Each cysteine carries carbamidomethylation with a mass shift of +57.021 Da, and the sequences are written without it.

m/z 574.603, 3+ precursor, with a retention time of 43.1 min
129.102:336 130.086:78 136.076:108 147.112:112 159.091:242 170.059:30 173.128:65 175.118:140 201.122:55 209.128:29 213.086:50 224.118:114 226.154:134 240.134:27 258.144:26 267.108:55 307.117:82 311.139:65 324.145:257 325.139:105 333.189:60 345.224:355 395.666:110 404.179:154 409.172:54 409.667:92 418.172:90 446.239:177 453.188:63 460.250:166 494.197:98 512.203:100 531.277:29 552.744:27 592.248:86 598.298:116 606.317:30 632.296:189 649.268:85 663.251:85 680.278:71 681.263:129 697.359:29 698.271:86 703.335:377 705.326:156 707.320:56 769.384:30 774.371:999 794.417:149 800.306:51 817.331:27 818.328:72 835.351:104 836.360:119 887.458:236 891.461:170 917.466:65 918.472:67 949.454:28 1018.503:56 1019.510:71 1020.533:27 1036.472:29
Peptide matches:
1) WHETGSHIAAGDDIGR (high, 99%)
PTMs: none
Elemental formula: C73H108N24O25
Calculated monoisotopic mass: 1720.7917 Da
Backbone bonds with an ion: 9 of 15
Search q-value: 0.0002
Measured neutral mass: 1720.787 Da
Labelled peaks: 774.37 is y(8), 703.34 is y(7), 345.22 is y(3), 324.15 is b(2), 159.09 is imm. W, 887.46 is y(9), 632.30 is y(6), 460.25 is y(4), 175.12 is y(1), 835.35 is b(7), 418.17 is b(7)²⁺, 680.28 is b(6)-H2O, 453.19 is b(3), 267.11 is HE internal, 409.17 is b(7)-H2O²⁺, 817.33 is b(7)-H2O

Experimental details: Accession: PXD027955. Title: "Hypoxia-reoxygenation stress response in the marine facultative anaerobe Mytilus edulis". The origin of the sample is Mytilus edulis. Recorded for this sample: material: digestive gland mitochondria; extract: phosphoprotein enrichment; treatment: normoxic control. The digestion used trypsin. The measurements were made on Q Exactive.